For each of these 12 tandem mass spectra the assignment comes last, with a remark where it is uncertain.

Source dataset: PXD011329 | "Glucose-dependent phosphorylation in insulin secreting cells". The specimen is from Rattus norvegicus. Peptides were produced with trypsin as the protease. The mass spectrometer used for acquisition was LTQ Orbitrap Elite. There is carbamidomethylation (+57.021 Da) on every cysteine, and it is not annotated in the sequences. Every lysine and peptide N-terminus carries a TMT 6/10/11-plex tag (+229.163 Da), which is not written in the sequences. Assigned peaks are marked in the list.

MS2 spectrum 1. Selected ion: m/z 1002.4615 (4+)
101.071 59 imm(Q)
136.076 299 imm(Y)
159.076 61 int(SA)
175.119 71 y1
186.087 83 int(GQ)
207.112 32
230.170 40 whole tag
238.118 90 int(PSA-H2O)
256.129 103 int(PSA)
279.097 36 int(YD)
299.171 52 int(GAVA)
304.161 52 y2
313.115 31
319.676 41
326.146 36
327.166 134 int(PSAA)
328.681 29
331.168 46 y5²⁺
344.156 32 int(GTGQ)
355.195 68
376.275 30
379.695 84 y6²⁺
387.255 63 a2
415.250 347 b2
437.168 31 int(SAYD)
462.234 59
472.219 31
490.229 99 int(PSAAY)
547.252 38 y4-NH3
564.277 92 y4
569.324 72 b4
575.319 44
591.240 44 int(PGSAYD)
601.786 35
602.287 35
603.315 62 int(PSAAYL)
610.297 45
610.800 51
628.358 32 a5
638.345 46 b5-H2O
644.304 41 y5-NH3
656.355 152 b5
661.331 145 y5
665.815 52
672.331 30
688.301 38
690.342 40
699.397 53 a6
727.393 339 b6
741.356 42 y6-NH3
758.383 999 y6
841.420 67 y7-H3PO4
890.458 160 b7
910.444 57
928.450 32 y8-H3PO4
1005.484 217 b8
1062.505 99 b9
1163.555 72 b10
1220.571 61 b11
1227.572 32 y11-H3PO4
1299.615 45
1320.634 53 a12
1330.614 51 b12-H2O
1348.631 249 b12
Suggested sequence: GQPGSAYDGTGQPSAAYLSMSQGAVANANST(ph)PPPYER - 80%; alternatively GQPGSAYDGTGQPSAAYLSMSQGAVANANS(ph)TPPPYER - 15%
Positional isomers that this scan does not fully resolve.

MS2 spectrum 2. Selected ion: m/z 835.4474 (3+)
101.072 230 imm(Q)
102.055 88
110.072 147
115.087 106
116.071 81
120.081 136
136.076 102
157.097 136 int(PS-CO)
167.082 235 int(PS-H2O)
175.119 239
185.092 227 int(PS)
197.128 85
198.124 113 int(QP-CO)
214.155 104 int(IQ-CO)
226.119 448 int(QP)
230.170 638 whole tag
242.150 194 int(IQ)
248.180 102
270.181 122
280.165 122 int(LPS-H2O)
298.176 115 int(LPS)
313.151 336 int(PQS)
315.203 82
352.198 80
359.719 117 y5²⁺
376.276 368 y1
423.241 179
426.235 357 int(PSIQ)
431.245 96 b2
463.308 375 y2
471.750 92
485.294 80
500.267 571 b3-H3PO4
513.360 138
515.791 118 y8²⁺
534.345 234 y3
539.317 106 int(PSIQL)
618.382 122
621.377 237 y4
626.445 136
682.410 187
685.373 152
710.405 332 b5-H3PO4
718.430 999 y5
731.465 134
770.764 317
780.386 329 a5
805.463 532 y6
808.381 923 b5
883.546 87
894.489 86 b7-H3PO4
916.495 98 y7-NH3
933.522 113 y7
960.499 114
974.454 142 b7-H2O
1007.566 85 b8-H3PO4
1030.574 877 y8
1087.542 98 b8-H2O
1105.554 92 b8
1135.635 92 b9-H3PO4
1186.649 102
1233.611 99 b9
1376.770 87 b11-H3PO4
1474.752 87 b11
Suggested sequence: SNS(ph)PLPSIQLQPQSPSASK - 99%

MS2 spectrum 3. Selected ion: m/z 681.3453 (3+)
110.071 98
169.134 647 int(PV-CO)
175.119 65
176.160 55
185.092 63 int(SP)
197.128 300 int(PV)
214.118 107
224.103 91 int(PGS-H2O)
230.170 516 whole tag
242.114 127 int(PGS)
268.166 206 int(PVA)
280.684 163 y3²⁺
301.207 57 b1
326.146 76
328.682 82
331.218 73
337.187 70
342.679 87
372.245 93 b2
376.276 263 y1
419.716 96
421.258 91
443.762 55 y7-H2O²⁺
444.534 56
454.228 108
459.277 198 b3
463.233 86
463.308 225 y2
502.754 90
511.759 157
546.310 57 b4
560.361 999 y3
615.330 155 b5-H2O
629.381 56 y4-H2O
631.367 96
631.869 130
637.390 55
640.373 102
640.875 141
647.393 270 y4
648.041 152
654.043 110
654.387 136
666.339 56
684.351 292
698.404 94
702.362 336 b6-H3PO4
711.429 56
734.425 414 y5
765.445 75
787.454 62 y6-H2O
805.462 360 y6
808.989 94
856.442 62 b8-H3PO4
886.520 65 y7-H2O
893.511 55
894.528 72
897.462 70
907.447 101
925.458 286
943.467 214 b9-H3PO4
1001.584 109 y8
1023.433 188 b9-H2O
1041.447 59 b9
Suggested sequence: AASSSS(ph)PGSPVASSPSK - 60%; alternatively AASSS(ph)SPGSPVASSPSK - 35%
Positional isomers that this scan does not fully resolve.

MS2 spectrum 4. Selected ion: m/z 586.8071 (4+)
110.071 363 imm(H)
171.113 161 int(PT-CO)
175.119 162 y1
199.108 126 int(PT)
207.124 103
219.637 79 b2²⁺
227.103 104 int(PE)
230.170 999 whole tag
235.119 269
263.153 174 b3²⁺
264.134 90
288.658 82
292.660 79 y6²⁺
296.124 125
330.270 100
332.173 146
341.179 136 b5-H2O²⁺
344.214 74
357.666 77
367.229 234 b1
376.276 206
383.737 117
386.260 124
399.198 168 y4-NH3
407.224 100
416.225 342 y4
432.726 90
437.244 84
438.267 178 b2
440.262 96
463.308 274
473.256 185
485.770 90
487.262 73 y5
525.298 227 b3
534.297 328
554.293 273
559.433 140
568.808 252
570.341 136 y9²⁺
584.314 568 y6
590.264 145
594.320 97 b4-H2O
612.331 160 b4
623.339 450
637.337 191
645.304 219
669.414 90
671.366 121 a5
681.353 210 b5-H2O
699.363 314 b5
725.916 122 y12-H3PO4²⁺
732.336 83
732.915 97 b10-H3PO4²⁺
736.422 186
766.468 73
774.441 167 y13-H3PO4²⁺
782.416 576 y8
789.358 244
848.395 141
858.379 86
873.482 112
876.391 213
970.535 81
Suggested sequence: HASSSPES(ph)LKPTPAPGSR - 85%; alternatively HASSS(ph)PESLKPTPAPGSR - 10%
Positional isomers that this scan does not fully resolve.

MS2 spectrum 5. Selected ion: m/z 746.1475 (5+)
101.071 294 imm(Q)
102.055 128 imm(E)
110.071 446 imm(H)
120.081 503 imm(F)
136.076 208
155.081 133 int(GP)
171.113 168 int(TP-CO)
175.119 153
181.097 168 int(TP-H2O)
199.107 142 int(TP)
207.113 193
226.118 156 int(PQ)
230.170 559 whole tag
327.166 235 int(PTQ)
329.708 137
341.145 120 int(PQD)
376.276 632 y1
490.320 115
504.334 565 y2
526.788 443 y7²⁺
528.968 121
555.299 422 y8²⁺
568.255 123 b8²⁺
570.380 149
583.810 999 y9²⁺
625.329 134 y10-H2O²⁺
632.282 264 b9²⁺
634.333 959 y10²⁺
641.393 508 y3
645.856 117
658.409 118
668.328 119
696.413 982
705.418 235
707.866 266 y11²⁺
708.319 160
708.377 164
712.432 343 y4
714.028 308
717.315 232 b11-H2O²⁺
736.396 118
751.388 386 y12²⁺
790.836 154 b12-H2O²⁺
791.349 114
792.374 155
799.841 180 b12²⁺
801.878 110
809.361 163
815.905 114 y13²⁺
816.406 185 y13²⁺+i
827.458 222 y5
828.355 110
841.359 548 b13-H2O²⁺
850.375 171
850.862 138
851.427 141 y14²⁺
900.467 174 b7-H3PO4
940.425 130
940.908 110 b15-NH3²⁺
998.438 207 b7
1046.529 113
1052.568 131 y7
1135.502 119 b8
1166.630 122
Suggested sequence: TNS(ph)DSALHQSTM(ox)TPTQAESFTGGPQDAHQK - 35%; alternatively T(ph)NSDSALHQSTM(ox)TPTQAESFTGGPQDAHQK - 30%; alternatively TNSDS(ph)ALHQSTM(ox)TPTQAESFTGGPQDAHQK - 30%
Positional isomers that this scan does not fully resolve.

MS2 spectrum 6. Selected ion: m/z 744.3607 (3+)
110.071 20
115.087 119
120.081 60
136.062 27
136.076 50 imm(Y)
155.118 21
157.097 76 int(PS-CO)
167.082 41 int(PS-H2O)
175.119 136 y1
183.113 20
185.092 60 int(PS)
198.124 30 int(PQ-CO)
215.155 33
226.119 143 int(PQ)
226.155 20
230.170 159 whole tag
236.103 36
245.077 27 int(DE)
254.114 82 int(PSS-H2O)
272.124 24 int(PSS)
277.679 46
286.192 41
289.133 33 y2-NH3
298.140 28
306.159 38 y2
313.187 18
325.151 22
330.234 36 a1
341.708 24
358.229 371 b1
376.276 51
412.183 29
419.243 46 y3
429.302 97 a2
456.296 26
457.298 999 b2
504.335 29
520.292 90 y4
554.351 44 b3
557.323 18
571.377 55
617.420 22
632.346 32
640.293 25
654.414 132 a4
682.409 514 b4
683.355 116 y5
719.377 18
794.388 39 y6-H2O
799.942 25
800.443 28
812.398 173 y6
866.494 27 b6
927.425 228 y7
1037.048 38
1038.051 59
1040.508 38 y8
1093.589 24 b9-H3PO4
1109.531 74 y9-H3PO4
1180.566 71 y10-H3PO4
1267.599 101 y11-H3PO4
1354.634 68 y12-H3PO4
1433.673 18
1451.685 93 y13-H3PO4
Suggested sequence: QVPQPSSAS(ph)LDEYTLMR - 90%; alternatively QVPQPSS(ph)ASLDEYTLMR - 5%
Positional isomers that this scan does not fully resolve.

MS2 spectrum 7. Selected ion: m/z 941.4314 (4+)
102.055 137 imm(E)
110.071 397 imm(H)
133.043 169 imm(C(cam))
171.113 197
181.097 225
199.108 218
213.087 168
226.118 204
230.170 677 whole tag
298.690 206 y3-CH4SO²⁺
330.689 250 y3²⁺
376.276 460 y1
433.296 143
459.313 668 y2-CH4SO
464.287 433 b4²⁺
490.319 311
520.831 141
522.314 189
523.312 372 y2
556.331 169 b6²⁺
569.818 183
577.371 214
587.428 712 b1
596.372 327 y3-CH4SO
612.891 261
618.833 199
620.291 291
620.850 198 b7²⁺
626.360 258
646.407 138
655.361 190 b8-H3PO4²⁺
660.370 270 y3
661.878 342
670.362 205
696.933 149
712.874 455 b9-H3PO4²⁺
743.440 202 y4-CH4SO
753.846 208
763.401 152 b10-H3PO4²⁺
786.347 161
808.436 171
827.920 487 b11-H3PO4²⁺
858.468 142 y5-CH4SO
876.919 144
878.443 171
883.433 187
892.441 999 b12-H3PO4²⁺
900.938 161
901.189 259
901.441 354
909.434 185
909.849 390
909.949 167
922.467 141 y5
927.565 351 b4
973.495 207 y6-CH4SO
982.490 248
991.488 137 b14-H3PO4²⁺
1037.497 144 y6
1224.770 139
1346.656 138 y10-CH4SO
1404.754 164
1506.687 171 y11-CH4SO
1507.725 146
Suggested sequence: KPENPSES(ph)DTEEPTICGSTQDDFHM(ox)K - 95%

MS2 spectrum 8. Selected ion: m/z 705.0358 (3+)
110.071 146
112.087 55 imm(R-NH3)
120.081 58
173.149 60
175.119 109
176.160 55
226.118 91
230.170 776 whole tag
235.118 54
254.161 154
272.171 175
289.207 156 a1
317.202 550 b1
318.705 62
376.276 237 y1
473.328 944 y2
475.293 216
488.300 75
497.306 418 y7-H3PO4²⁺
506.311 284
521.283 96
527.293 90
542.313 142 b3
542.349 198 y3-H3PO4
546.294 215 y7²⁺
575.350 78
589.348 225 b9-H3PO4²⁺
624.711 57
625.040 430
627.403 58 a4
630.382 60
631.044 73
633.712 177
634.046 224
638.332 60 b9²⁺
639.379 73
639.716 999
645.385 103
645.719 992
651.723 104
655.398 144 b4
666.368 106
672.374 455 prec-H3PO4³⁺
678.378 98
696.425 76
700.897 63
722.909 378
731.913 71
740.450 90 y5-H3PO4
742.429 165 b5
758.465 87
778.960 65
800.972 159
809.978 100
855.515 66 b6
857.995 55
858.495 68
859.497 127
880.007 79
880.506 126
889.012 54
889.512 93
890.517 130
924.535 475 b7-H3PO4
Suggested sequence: SPQLSLS(ph)PRPTS(ph)PK - 98%

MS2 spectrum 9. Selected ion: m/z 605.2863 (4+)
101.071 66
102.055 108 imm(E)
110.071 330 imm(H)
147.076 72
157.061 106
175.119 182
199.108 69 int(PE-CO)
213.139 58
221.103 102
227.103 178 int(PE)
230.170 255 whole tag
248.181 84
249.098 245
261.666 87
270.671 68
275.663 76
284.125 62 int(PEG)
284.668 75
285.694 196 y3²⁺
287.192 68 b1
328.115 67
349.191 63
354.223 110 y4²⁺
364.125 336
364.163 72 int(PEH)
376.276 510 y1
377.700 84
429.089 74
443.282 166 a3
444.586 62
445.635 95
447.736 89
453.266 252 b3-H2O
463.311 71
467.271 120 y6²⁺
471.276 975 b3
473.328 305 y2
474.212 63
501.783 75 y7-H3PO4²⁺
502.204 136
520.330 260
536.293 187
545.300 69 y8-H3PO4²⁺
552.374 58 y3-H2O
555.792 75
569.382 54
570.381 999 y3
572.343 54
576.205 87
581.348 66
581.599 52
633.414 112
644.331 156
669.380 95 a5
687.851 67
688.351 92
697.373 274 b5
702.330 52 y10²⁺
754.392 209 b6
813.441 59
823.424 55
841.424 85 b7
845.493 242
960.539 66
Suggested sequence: GPSPEGSSSSESS(ph)PEHPPK - 95%

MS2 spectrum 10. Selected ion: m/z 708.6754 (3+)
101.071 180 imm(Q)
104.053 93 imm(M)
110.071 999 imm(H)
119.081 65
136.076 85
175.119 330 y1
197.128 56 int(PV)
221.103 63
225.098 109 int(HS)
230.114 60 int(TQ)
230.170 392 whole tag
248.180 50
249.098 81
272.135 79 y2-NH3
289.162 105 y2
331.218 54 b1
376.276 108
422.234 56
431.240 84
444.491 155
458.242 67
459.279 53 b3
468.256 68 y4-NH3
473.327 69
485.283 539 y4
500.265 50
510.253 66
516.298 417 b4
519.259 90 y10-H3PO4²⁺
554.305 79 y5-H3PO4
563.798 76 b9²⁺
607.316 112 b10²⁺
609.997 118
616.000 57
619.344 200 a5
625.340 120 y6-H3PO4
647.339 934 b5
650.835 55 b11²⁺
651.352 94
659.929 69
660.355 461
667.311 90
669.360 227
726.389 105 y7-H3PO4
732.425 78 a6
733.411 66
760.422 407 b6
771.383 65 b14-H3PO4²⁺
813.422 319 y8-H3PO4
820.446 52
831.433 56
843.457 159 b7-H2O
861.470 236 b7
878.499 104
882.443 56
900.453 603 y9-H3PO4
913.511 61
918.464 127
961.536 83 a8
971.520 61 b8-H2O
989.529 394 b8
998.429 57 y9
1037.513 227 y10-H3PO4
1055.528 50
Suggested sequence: TGAGMITQHSSTAS(ph)PVNR - 99%

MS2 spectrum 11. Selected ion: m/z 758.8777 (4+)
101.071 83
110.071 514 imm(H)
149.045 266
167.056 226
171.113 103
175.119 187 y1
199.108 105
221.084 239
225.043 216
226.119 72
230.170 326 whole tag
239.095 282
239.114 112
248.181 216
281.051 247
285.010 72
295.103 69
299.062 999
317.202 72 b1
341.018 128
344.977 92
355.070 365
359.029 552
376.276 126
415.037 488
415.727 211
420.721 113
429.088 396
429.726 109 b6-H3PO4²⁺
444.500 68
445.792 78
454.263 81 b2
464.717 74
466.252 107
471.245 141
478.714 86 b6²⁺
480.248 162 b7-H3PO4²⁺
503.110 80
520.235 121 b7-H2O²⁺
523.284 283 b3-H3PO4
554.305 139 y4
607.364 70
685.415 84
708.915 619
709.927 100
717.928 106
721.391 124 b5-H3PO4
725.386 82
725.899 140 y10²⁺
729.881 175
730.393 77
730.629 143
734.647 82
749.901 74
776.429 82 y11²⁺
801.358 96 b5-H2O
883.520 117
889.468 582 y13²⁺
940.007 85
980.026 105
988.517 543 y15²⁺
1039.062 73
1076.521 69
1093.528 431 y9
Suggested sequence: SHS(ph)PTHTPTPETKPPTEDELHR - 98%

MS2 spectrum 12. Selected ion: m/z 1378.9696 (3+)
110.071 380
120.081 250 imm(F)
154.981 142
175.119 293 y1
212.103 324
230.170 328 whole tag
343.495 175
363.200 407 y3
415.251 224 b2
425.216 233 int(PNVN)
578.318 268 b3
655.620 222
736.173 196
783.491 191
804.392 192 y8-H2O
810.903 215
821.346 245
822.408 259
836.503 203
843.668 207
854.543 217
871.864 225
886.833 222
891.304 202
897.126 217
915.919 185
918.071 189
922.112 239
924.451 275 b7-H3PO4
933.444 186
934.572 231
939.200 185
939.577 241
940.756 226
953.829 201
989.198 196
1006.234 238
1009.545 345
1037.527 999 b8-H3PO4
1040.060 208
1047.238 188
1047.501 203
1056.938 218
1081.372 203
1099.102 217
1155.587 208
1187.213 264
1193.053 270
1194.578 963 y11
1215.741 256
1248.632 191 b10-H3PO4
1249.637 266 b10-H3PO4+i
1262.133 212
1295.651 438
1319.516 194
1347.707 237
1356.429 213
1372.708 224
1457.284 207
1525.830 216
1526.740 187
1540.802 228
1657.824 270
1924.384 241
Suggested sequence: GQYYGGS(ph)LPNVNQIGSSSMDLSFQTPFQSSGLDTSR - 90%